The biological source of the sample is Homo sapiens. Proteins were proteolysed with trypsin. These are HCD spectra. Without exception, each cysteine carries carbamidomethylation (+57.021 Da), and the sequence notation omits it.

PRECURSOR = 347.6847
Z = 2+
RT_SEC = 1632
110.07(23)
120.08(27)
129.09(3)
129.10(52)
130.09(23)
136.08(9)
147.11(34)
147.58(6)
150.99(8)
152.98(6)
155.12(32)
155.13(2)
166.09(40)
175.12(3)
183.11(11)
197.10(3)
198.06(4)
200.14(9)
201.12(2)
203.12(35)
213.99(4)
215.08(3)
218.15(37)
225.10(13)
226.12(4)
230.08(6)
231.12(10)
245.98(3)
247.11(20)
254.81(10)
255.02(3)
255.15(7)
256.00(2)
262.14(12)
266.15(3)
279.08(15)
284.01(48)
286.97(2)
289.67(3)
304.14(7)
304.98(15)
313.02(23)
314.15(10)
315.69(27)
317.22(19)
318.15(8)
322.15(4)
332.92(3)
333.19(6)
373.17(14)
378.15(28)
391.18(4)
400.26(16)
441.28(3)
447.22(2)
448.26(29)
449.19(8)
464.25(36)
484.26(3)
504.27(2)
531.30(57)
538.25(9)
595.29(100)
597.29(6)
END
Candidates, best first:
  VM[Oxidation]MVAK [uncertain, 50%]
  VMM[Oxidation]VAK [uncertain, 45%]
Taxon: Homo sapiens
Peak labels under the best match:
129.10  y1-H2O
130.09  y1-NH3
147.11  y1
183.11  b2-CH4SO
200.14  y2-H2O
201.12  y2-NH3
218.15  y2
247.11  b2
314.15  b3-CH4SO
315.69  precursor-CH4SO(2+)
317.22  y3
378.15  b3
448.26  y4
449.19  int(M[Oxidation]MVA)
484.26  b5-CH4SO
531.30  y5-CH4SO
595.29  y5